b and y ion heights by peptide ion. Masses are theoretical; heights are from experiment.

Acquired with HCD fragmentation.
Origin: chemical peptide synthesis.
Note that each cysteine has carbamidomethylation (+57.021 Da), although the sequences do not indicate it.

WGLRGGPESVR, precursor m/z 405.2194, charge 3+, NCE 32
{175.12, 8} (y1+)
{181.11, 1} (y3++)
{244.11, 1} (b2+)
{274.19, 1} (y2+)
{285.66, 1} (b5++)
{294.16, 2} (y5++)
{361.22, 8} (y3+)
{427.22, 1} (b8++)
{429.23, 2} (y8++)
{485.78, 8} (y9++)
{490.26, 4} (y4+)
{514.29, 100} (y10++)
{587.31, 3} (y5+)
{627.34, 1} (b6+)
{644.34, 2} (y6+)
{701.36, 8} (y7+)

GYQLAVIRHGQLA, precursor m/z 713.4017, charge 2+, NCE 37
{203.14, 4} (y2+)
{221.09, 35} (b2+)
{349.15, 47} (b3+)
{462.23, 11} (b4+)
{519.80, 5} (b9++)
{525.28, 13} (y5+)
{533.27, 8} (b5+)
{612.34, 6} (b11++)
{632.34, 4} (b6+)
{681.38, 24} (y6+)
{794.46, 42} (y7+)
{893.53, 59} (y8+)
{901.53, 8} (b8+)
{964.57, 100} (y9+)
{1077.65, 51} (y10+)
{1205.71, 9} (y11+)

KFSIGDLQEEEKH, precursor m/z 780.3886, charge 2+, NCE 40
{156.08, 100} (y1+)
{276.17, 9} (b2+)
{284.17, 10} (y2+)
{363.20, 6} (b3+)
{476.29, 2} (b4+)
{533.31, 2} (b5+)
{542.26, 4} (y4+)
{648.34, 6} (b6+)
{671.30, 4} (y5+)
{761.42, 2} (b7+)
{799.36, 2} (y6+)
{889.48, 1} (b8+)
{912.44, 3} (y7+)
{1018.52, 1} (b9+)
{1027.47, 1} (y8+)
{1084.49, 5} (y9+)
{1147.56, 1} (b10+)
{1197.57, 1} (y10+)
{1276.61, 1} (b11+)
{1284.61, 2} (y11+)

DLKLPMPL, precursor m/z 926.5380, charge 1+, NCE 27
{229.15, 100} (y2+)
{357.21, 29} (b3+)
{457.25, 55} (y4+)
{470.30, 93} (b4+)
{567.35, 10} (b5+)
{570.33, 16} (y5+)
{698.39, 46} (b6+)

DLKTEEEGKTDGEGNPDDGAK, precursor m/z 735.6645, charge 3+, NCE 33
{147.11, 59} (y1+)
{275.17, 79} (y3+)
{390.20, 36} (y4+)
{602.28, 78} (y6+)
{623.79, 25} (b11++)
{680.80, 20} (y14++)
{773.34, 49} (y8+)
{802.36, 36} (b15++)
{874.37, 33} (y17++)
{924.89, 100} (y18++)
{959.41, 54} (y10+)
{1074.43, 45} (y11+)
{1175.48, 38} (y12+)

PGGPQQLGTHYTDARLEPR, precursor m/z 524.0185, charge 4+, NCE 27
{155.08, 5} (b2+)
{175.12, 1} (y1+)
{212.10, 3} (b3+)
{272.17, 20} (y2+)
{371.22, 100} (y6++)
{419.88, 3} (y10+++)
{428.74, 1} (y7++)
{437.21, 3} (b5+)
{453.57, 2} (y11+++)
{472.57, 2} (y12+++)
{479.26, 2} (y8++)
{487.25, 4} (b10++)
{510.27, 4} (y13+++)
{514.30, 1} (y4+)
{527.26, 1} (b15+++)
{552.95, 1} (y14+++)
{560.79, 6} (y9++)
{564.95, 1} (b16+++)
{565.27, 6} (b6+)
{568.78, 2} (b11++)
{607.97, 14} (b17+++)
{627.99, 9} (y16+++)
{629.32, 6} (y10++)
{647.00, 12} (y17+++)
{666.00, 25} (y18+++)
{676.82, 49} (b13++)
{679.84, 3} (y11++)
{708.35, 14} (y12++)
{735.38, 1} (b8+)
{764.90, 7} (y13++)
{828.93, 3} (y14++)
{836.43, 1} (b9+)

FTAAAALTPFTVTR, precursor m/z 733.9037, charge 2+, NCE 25
{175.12, 2} (y1+)
{249.12, 12} (b2+)
{276.17, 4} (y2+)
{320.16, 16} (b3+)
{375.24, 3} (y3+)
{391.20, 23} (b4+)
{411.23, 1} (y7++)
{462.23, 24} (b5+)
{476.28, 3} (y4+)
{503.29, 1} (y9++)
{533.27, 25} (b6+)
{538.81, 1} (y10++)
{574.33, 1} (y11++)
{609.85, 2} (y12++)
{623.35, 2} (y5+)
{646.36, 16} (b7+)
{660.37, 1} (y13++)
{720.40, 94} (y6+)
{747.40, 10} (b8+)
{821.45, 100} (y7+)
{934.54, 78} (y8+)
{1005.57, 81} (y9+)
{1076.61, 54} (y10+)
{1147.65, 21} (y11+)
{1218.68, 17} (y12+)
{1319.73, 1} (y13+)

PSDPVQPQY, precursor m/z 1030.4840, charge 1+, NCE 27
{185.09, 1} (b2+)
{300.12, 17} (b3+)
{310.14, 6} (y2+)
{397.17, 7} (b4+)
{407.19, 41} (y3+)
{496.24, 19} (b5+)
{535.25, 10} (y4+)
{624.30, 100} (b6+)
{721.35, 4} (b7+)
{731.37, 15} (y6+)
{846.40, 2} (y7+)
{849.41, 7} (b8+)

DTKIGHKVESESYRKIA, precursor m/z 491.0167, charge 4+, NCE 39
{173.09, 6} (b3++)
{203.14, 26} (y2+)
{217.08, 68} (b2+)
{325.70, 5} (y5++)
{326.67, 9} (b6++)
{331.23, 16} (y3+)
{345.18, 16} (b3+)
{369.22, 43} (y6++)
{390.72, 20} (b7++)
{433.74, 13} (y7++)
{440.26, 31} (b8++)
{458.26, 27} (b4+)
{477.26, 42} (y8++)
{482.93, 33} (y12+++)
{487.34, 22} (y4+)
{501.94, 49} (y13+++)
{504.78, 7} (b9++)
{515.28, 13} (b5+)
{539.63, 42} (y14+++)
{541.78, 39} (y9++)
{548.29, 10} (b10++)
{582.33, 25} (y15+++)
{586.98, 10} (b15+++)
{591.31, 52} (y10++)
{650.40, 46} (y5+)
{652.34, 27} (b6+)
{655.36, 64} (y11++)
{723.89, 14} (y12++)
{737.43, 100} (y6+)
{752.40, 52} (y13++)
{780.44, 7} (b7+)
{808.94, 17} (y14++)
{866.47, 36} (y7+)
{953.51, 90} (y8+)
{1082.55, 62} (y9+)
{1181.62, 31} (y10+)
{1309.71, 8} (y11+)

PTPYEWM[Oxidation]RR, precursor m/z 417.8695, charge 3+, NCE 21
{175.12, 1} (y1+)
{199.11, 13} (b2+)
{332.67, 1} (y4++)
{478.72, 1} (y6++)
{527.25, 100} (y7++)
{577.77, 15} (y8++)
{588.27, 1} (b5+)